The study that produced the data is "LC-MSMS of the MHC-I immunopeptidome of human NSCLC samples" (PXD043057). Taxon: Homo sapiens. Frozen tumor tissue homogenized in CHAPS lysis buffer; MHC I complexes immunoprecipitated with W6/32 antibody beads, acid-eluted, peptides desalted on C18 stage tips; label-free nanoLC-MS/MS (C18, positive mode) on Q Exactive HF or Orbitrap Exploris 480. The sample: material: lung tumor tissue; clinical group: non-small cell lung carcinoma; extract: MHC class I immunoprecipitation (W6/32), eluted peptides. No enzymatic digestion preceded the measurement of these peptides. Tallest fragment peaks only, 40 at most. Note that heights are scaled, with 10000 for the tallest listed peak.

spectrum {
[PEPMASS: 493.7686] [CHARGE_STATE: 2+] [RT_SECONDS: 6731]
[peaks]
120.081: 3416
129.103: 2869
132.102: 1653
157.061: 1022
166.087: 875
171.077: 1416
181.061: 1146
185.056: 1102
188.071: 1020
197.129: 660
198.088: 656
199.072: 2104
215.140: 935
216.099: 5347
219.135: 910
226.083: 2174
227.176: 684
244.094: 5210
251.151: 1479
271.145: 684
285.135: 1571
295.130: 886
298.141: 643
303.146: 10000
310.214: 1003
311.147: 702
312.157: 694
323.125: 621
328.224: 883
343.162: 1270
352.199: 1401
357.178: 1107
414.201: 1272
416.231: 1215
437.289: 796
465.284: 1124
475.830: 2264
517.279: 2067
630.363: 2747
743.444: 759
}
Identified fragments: y2 = 303.146, a2 = 216.099, b2 = 244.094, imm(F) = 120.081, y5 = 630.363, b2-H2O = 226.083, y4 = 517.279, y2-H2O = 285.135, int IH = 251.151, int TIH = 352.199, y3 = 416.231, int LTIH = 465.284, b3 = 357.178, int ILT-H2O = 310.214, int LT = 215.140, int ILT = 328.224, y1 = 166.087, y6 = 743.444, int IL = 227.176, int LT-H2O = 197.129
Peptide call: NEILTIHF
Probability correct: 99%
Modified residues: none
Precursor mass error: -0.6 ppm
Share of listed intensity explained: 65%
Bond coverage: 6 of 7
Source protein: Coagulation factor V (F5, P12259)
Taxon: Homo sapiens
Neutral mass: 985.523 Da